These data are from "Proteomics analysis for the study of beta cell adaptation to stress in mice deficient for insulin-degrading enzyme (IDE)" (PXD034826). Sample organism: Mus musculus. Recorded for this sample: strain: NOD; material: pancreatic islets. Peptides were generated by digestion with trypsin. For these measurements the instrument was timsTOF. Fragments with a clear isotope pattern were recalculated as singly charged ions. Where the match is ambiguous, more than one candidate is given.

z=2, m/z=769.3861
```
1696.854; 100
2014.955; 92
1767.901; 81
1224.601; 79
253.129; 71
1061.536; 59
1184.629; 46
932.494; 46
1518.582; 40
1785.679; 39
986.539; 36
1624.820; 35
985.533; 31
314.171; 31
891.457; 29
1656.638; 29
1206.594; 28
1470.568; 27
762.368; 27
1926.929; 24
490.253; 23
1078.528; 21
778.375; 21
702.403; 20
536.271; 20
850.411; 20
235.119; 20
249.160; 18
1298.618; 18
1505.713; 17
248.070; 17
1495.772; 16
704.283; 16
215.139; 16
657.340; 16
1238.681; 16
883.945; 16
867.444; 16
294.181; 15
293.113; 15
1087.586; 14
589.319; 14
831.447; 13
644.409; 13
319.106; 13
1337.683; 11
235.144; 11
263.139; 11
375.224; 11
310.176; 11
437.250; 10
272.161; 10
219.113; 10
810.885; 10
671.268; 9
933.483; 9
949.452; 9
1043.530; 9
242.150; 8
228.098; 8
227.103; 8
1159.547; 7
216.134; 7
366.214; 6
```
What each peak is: y3 +VEK = 375.224, y4 +D = 490.253, y5 +V = 589.319, y6 +L = 702.403, y7 +E = 831.447, y8 +T = 932.494, y9 +E = 1061.536, y10 +Y = 1224.601, y11 +I = 1337.683, b3 +AEI = 314.171, b8 = 949.452, y9-H2O = 1043.530, y10-H2O = 1206.594
What it could be:
* AEIYETELVDVEK: 99%
PTMs: none | Formula: C68H108N14O26 | Monoisotopic mass: 1536.7559 Da | Bonds covered: 9 of 12 | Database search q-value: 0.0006 | Source protein: Alpha-soluble NSF attachment protein (Napa, Q9DB05) | Location: 128-140 | Observed mass: 1536.758 Da | Specificity: one end was not made by the enzyme | Order not fixed by the main ion series: A1-E2, V11-K13